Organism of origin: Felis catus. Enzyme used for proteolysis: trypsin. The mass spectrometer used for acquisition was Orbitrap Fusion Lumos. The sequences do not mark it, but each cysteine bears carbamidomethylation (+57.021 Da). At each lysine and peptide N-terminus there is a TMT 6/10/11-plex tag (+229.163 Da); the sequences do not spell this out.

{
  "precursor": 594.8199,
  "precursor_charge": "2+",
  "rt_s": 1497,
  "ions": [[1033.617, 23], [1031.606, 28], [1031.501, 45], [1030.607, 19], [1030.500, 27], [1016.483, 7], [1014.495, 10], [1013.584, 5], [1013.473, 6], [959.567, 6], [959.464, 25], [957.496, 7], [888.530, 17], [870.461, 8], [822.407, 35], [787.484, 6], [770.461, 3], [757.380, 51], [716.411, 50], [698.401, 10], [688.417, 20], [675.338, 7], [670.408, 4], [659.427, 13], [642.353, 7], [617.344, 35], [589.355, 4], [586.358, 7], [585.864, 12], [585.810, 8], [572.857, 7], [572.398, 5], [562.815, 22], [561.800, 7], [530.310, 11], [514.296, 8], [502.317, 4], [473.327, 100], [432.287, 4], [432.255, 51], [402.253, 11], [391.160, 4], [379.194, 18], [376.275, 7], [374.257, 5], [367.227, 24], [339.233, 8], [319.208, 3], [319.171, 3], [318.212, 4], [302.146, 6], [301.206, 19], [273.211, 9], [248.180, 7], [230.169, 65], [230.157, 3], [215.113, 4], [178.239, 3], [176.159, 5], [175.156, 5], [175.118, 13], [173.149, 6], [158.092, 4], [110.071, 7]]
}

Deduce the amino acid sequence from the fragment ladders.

The precursor is at m/z 594.8199, its charge is 2+, and its neutral mass is 1187.625 Da.

Starting from water plus a proton (19.018), the y series reads from the C-terminus:
y1 175.118: +156.100 = R
y3 319.171: +144.053 = a gap, perhaps G + S
y4 432.255: +113.084 = L/I
y6 675.338: +243.083 = a gap, perhaps D + Q, or E + N, or G + W
y7 822.407: +147.069 = F
Gap from the last y ion to MH+: 366.23 = H with the terminal +229.16

b series, read from the N-terminus, starting from a proton (1.007):
b1 367.227: +366.220 = H with the terminal +229.16
b2 514.296: +147.069 = F
b3 642.353: +128.057 = Q
b4 757.380: +115.027 = D
b5 870.461: +113.081 = L/I
b6 957.496: +87.035 = S
The last b ion falls 213.13 short of MH+ minus water, which corresponds to a gap, perhaps G + R, or N + V

b 957.496 plus y 175.118 differs from the neutral mass plus two protons by 57.03 = G

Matched to HFQDLSGR, 1187.625 Da calc. Caveat: nothing in these steps tells L from I.

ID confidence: very strong, 99%
Assignments:
- 175.118: y1
- 319.171: y3
- 432.255: y4
- 675.338: y6
- 822.407: y7
- 367.227: b1
- 514.296: b2
- 642.353: b3
- 757.380: b4
- 379.194: b4 2+
- 870.461: b5
- 957.496: b6
- 158.092: y1-NH3
- 215.113: y2-NH3
- 302.146: y3-NH3
- 339.233: a1
- 585.810: prec-H2O 2+
- 391.160: internal FQD
- 110.071: immonium H
- 230.169: whole tag